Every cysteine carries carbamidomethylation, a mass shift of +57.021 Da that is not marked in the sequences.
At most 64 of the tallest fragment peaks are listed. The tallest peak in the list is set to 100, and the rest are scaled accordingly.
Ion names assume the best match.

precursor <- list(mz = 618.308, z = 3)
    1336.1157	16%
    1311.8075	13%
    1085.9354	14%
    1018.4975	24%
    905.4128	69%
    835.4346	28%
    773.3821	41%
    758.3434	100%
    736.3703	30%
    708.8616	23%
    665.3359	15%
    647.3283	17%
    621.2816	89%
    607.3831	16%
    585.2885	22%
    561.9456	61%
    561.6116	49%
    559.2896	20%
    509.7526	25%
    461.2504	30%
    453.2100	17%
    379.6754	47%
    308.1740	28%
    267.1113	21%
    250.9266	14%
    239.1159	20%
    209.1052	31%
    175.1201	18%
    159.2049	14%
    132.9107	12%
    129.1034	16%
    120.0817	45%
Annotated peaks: 175.1201: y1 +R; 461.2504: y4 +SQA; 621.2816: y5 +C; 758.3434: y6 +H; 379.6754: y6++; 905.4128: y7 +F; 453.2100: y7++; 1018.4975: y8 +L; 509.7526: y8++; 559.2896: y9++ +V; 708.8616: y12++ +LAD; 773.3821: y13++ +E; 561.6116: y14+++ +H; 585.2885: y15+++ +A; 308.1740: b3 +VAH; 736.3703: b7; 835.4346: b8 +V; 209.1052: internal AH; 239.1159: internal HE-CO; 267.1113: internal HE; 120.0817: immonium F; 561.9456: y14+++ isotope
Shortlist:
* VAHELADVLFHCSQAR	99%
Modified residues: only the fixed ones
Elemental formula: C80H125N25O24S
Monoisotopic mass: 1851.9050 Da
Matched intensity: 85%
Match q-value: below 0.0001
Protein match: Trithorax group protein osa (LOC113499557, A0A7E5W5B5)
Order not shown by the fragments: L5-D7, S13-A15

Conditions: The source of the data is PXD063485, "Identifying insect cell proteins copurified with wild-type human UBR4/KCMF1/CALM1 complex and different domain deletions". The material is from Trichoplusia ni. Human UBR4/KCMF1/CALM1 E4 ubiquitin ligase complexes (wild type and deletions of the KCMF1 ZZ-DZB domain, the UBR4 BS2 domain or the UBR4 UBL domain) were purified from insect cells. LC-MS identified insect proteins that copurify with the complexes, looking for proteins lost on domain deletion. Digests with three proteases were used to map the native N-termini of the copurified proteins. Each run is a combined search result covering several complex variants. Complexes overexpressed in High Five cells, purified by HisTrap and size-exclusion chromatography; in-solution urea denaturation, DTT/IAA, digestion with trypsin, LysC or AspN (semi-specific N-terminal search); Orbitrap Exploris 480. Experimental condition: strain: High Five cells; material: purified recombinant human UBR4/KCMF1/CALM1 complex with copurified insect proteins; extract: HisTrap affinity and size-exclusion purification. Proteins were cut into peptides with trypsin. Spectra from Orbitrap Exploris 480, fragmentation method HCD.